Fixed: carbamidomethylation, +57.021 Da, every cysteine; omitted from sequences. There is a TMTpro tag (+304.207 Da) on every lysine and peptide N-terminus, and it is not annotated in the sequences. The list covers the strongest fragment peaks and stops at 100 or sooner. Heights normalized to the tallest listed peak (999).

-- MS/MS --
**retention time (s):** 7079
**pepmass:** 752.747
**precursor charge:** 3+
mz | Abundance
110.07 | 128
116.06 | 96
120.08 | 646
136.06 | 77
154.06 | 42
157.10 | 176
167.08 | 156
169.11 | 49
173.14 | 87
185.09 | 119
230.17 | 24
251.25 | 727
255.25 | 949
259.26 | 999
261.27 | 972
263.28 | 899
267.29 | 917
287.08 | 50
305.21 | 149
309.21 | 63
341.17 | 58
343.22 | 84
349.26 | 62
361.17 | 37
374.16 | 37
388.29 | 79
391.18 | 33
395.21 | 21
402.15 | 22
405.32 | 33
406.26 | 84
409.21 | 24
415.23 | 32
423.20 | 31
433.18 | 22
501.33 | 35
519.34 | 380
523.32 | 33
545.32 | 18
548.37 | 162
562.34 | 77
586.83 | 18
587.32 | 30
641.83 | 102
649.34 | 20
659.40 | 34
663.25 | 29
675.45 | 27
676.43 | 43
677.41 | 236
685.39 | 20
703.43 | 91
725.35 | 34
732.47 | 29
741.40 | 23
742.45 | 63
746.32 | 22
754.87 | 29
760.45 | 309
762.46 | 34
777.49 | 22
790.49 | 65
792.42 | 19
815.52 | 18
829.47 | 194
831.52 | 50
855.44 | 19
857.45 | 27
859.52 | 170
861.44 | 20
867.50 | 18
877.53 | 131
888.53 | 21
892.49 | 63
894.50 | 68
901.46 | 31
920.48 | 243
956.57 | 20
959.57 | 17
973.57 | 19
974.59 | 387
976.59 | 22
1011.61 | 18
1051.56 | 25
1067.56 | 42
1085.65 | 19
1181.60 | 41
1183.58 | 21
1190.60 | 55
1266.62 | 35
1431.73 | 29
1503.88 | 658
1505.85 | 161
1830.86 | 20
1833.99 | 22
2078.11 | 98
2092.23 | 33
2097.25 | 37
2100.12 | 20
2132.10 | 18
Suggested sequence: TLPSGCFNTPSIEKP
Confidence: near certain
Modifications: only the fixed ones | Molecular formula: C88[13C]14H164N20[15N]4O30S | Matched intensity: 27% | Bonds covered: 12 of 14 | Measured neutral mass: 2255.219 Da
Fragment ions: 548.37 -> y2, 677.41 -> y3, 790.49 -> y4, 877.53 -> y5, 974.59 -> y6, 406.26 -> b1, 519.34 -> b2, 703.43 -> b4, 760.45 -> b5, 920.48 -> b6, 1067.56 -> b7, 1181.60 -> b8, 659.40 -> y3-H2O, 859.52 -> y5-H2O, 956.57 -> y6-H2O, 586.83 -> y8-NH3^2, 501.33 -> b2-H2O, 742.45 -> b5-H2O, 892.49 -> a6, 663.25 -> PSGCFN internal, 762.46 -> SIEK internal, 120.08 -> imm. F, 305.21 -> tag ion

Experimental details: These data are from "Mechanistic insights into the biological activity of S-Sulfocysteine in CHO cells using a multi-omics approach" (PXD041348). This sample is of Cricetulus griseus origin. Cell pellets lysed in RIPA, reduced/alkylated, on-bead trypsin digestion (KingFisher), TMTpro 16plex labeling, mixed, high-pH reversed-phase fractionation; nanoLC on Aurora C18 column with timsTOF Pro in DDA-PASEF positive mode. The sample: run type: fraction series; strain: CHO-K1 GS; material: cells; extract: tryptic peptides, high pH reversed-phase fraction; fraction: fraction 3. Digestion protease: trypsin. MS instrument: timsTOF Pro.